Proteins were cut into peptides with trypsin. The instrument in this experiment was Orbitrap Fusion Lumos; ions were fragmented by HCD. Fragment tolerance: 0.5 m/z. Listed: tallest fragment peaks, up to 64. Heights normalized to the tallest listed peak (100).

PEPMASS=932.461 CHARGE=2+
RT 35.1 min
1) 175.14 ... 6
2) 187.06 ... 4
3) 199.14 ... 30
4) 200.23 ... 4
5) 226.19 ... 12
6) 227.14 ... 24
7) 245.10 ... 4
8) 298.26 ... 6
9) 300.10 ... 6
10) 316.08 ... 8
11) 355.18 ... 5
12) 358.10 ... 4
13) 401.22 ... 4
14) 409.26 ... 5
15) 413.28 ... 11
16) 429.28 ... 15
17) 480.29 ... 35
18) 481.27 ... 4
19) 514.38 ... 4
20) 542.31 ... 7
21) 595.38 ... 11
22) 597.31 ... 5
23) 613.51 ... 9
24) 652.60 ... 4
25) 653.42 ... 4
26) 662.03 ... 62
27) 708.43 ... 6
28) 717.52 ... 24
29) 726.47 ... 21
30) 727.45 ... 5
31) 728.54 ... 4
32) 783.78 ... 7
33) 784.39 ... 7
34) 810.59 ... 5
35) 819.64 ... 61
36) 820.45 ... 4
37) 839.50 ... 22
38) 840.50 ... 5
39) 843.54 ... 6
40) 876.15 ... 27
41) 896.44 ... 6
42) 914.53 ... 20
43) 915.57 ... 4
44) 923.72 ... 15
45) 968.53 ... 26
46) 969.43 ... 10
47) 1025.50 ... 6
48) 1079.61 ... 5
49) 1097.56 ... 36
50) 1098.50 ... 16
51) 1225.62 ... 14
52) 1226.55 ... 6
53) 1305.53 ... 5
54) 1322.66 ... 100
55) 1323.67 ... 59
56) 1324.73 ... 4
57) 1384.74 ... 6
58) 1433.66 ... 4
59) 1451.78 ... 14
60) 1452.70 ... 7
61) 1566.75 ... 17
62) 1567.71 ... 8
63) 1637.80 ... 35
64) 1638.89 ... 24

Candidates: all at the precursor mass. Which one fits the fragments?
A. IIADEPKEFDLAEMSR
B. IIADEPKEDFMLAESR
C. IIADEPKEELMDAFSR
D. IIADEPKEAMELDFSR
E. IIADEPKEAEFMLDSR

Option C: IIADEPKEELMDAFSR. b and y ions that find a matching peak: 19 for A, 19 for B, 26 for C, 22 for D and 19 for E.

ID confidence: almost certain, 99%
Fragment annotation: 175.14: y1; 199.14: a2; 227.14: b2; 245.10: y2-17; 298.26: b3; 409.26: y3; 413.28: b4; 480.29: y4; 481.27: y4 13C; 514.38: a5; 542.31: b5; 595.38: y5; 613.51: y10^2+; 662.03: y11^2+; 708.43: y6-18; 717.52: y12-18^2+; 726.47: y6; 727.45: y6 13C; 819.64: y14^2+; 839.50: y7; 840.50: y7 13C; 876.15: y15^2+; 896.44: b8; 923.72: parent-18^2+; 968.53: y8; 969.43: y8 13C; 1025.50: b9; 1079.61: y9-18; 1097.56: y9; 1098.50: y9 13C; 1225.62: y10; 1226.55: y10 13C; 1322.66: y11; 1323.67: y11 13C; 1384.74: b12; 1433.66: y12-18; 1451.78: y12; 1452.70: y12 13C; 1566.75: y13; 1567.71: y13 13C; 1637.80: y14; 1638.89: y14 13C